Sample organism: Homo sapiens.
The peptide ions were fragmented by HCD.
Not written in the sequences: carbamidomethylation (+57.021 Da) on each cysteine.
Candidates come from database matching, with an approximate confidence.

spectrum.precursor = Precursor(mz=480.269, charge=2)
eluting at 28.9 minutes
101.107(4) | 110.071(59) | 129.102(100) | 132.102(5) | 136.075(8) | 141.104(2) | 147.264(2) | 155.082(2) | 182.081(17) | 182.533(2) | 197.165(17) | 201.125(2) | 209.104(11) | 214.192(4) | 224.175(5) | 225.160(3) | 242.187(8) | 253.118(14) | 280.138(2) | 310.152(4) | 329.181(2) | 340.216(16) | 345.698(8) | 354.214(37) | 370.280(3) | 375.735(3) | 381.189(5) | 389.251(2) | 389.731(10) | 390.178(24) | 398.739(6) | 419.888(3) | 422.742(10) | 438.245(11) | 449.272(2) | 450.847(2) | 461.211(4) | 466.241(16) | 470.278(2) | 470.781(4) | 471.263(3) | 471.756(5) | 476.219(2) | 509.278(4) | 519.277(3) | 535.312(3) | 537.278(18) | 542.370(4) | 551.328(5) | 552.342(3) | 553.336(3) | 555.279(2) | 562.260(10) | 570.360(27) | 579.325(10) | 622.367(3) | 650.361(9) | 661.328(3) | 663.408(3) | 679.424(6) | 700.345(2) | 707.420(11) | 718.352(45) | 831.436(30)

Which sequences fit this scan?
KLGVTAHAY
Estimated probability: 0.99

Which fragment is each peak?
y(1) (182.081); y(2) (253.118); y(3) (390.178); y(4) (461.211); y(5) (562.260); y(6) (661.328); y(7) (718.352); y(8) (831.436); b(2) (242.187); b(6) (570.360); b(7) (707.420); b(7)^2+ (354.214); b(8)^2+ (389.731); y(7)-18 (700.345); b(2)-18 (224.175); b(2)-17 (225.160); b(6)-17 (553.336); b(7)-17^2+ (345.698); a(1) (101.107); a(2) (214.192); a(7) (679.424); precursor-18^2+ (471.263); precursor-17^2+ (471.756); internal VT (201.125); internal AH (209.104); internal AHA (280.138); internal TAH (310.152); internal GVTA (329.181); internal TAHA (381.189); imm. H (110.071); imm. Y (136.075)